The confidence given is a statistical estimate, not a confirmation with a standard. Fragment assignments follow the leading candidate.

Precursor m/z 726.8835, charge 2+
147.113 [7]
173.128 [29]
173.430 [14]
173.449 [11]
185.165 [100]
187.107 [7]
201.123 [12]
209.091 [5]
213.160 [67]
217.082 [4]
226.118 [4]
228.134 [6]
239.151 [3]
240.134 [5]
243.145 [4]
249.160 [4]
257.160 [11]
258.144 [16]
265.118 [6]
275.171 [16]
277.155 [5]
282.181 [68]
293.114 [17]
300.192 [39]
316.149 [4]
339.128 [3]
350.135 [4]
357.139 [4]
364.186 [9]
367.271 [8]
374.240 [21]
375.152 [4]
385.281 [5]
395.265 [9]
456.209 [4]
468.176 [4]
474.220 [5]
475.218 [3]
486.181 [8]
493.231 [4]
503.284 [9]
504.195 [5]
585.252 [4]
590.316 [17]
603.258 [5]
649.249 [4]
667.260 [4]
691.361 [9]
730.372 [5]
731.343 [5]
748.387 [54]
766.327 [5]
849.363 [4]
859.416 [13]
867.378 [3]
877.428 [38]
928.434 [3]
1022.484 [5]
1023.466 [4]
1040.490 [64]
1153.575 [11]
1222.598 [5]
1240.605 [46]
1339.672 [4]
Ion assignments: {"147.11": "y1 +K", "275.17": "y2 +Q", "374.24": "y3 +V", "503.28": "y4 +E", "590.32": "y5 +S", "691.36": "y6 +T", "748.39": "y7 +G", "877.43": "y8 +E", "1040.49": "y9 +Y", "1153.58": "y10 +I", "1240.61": "y11 +S", "1339.67": "y12 +V", "213.16": "b2 +IV", "300.19": "b3 +S", "257.16": "y2-H2O", "258.14": "y2-NH3", "730.37": "y7-H2O", "859.42": "y8-H2O", "1022.48": "y9-H2O", "1023.47": "y9-NH3", "1222.60": "y11-H2O", "282.18": "b3-H2O", "395.27": "b4-H2O", "185.17": "a2", "173.13": "int(SI-CO)", "187.11": "int(VS)", "201.12": "int(SI)", "217.08": "int(SE)", "228.13": "int(VQ)", "249.16": "int(IY-CO)", "265.12": "int(YE-CO)", "277.16": "int(IY)", "293.11": "int(YE)", "316.15": "int(SEV)", "350.14": "int(YEG)", "364.19": "int(SIY)", "375.15": "int(EGTS)", "493.23": "int(SIYE)"}
Leading candidate: IVSIYEGTSEVQK
Chance of being right: 99%
Cleavages seen: 12 of 12; Protein: Acyl-CoA dehydrogenase, short-chain specific (acdB, Q188I5); Residues: 356-368; Species: Clostridioides difficile

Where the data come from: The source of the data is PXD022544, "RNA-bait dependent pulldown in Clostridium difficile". Material from Clostridioides difficile 630 was analysed. Protease for the digest: trypsin. Instrument: Orbitrap Fusion; fragmentation: HCD.